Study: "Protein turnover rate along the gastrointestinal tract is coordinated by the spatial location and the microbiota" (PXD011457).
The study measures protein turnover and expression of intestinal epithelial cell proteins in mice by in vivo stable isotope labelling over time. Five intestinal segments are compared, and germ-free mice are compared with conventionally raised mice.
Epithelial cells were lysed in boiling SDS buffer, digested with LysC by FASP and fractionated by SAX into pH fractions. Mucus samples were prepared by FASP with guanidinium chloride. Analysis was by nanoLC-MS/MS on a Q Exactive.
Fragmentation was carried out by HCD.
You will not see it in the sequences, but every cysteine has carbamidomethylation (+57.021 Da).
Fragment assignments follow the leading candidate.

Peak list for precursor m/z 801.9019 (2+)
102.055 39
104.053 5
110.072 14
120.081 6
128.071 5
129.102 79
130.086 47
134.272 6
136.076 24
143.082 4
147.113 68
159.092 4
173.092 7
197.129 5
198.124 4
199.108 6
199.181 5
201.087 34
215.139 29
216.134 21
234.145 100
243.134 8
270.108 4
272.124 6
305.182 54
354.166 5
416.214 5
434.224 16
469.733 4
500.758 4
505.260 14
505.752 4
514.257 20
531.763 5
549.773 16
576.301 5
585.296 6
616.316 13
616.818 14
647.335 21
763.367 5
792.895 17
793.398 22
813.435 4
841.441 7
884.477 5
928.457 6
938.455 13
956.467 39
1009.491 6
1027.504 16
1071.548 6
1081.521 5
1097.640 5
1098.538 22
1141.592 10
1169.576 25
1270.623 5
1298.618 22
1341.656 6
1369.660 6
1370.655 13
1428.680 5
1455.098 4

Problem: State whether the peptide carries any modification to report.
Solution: None.

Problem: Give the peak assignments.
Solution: 102.06 (a1), 129.10 (y1-H2O), 130.09 (y1-NH3), 143.08 (internal AA), 147.11 (y1), 173.09 (internal EA-CO), 201.09 (internal EA), 215.14 (a2), 216.13 (y2-H2O), 234.15 (y2), 243.13 (b2), 272.12 (internal AAE), 305.18 (y3), 354.17 (b3-H2O), 416.21 (y4-H2O), 434.22 (y4), 469.73 (b8-H2O^2), 505.26 (y5), 514.26 (b9^2), 549.77 (b10^2), 576.30 (y6), 585.30 (b11^2), 616.32 (y12^2), 616.82 (y12^2 isotope), 647.34 (y7), 792.90 (precursor-H2O^2), 793.40 (precursor-H2O^2 isotope), 841.44 (b7), 938.46 (b8-H2O), 956.47 (b8), 1009.49 (b9-H2O), 1027.50 (b9), 1081.52 (b10-NH3), 1098.54 (b10), 1169.58 (b11), 1270.62 (a12), 1298.62 (b12), 1341.66 (a13), 1369.66 (b13)

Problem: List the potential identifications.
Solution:
1) ELEARLEDAAAEASK - 99%

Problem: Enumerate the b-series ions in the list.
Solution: b2, b7, b8, b9, b10, b11, b12 and b13.

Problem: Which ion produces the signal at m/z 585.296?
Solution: Peak at m/z 585.296, assigned b11^2: the first 11 residues (ELEARLEDAAA), charge 2+.

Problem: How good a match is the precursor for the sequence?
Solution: Theory gives m/z 801.9021; the error is then -0.3 ppm.